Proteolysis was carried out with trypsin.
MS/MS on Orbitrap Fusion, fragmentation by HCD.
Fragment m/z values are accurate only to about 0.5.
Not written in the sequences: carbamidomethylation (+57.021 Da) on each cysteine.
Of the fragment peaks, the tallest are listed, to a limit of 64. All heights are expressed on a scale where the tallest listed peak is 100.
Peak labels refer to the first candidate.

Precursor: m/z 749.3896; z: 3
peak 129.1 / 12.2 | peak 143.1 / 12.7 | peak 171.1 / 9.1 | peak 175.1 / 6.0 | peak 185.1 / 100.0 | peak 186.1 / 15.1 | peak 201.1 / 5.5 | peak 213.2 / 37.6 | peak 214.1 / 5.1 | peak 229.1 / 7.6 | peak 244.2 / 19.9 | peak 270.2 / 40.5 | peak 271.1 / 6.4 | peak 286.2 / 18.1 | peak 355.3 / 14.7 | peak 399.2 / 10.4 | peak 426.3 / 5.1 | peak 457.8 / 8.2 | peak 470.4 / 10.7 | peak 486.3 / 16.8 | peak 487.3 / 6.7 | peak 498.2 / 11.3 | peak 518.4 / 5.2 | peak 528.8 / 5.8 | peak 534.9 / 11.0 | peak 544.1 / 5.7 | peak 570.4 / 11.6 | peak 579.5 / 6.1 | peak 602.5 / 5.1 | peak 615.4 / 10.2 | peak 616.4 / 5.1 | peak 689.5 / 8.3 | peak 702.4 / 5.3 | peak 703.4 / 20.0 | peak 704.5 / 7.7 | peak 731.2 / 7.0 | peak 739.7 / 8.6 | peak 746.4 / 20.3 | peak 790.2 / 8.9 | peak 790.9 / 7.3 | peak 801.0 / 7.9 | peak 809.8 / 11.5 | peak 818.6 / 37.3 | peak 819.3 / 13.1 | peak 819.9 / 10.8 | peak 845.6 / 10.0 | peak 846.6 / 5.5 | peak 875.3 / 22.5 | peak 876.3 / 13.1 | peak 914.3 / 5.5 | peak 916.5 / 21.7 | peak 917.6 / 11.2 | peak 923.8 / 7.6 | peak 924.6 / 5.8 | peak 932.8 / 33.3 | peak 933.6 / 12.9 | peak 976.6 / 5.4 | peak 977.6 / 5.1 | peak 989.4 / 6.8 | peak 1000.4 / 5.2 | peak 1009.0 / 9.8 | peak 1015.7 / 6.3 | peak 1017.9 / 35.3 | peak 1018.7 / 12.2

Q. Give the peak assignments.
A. 244.2 (y2+); 486.3 (y5+); 615.4 (y6+); 746.4 (y7+); 845.6 (y8+); 916.5 (y9+); 1015.7 (y10+); 739.7 (y14++); 790.2 (y15++); 818.6 (y16++); 875.3 (y17++); 932.8 (y18++); 1017.9 (y20++); 213.2 (b2+); 270.2 (b3+); 498.2 (b5+); 129.1 (y1-H2O+); 185.1 (a2+); 355.3 (y3-NH3+ or a4+); 487.3 (y5+ M+1); 846.6 (y8+ M+1); 917.6 (y9+ M+1)

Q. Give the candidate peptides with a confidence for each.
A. {"VIGIDLGTTNSCVAVMEGGKPK": "99%"}

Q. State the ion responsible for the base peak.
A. Ion a2+ is the peak at m/z 185.1: the first 2 residues (VI), charge 1+, minus CO.

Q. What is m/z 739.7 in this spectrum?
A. m/z 739.7: y14++, the last 14 residues (TNSCVAVMEGGKPK), charge 2+.

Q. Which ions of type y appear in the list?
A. y2, y5, y6, y7, y8, y9, y10, y14, y15, y16, y17, y18 and y20.

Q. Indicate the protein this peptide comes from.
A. Chaperone protein DnaK (dnaK, A0A7Y7QSV5, Sphingomonas sanguinis), residues 4 to 25 (other genes whose proteins hold it: 1).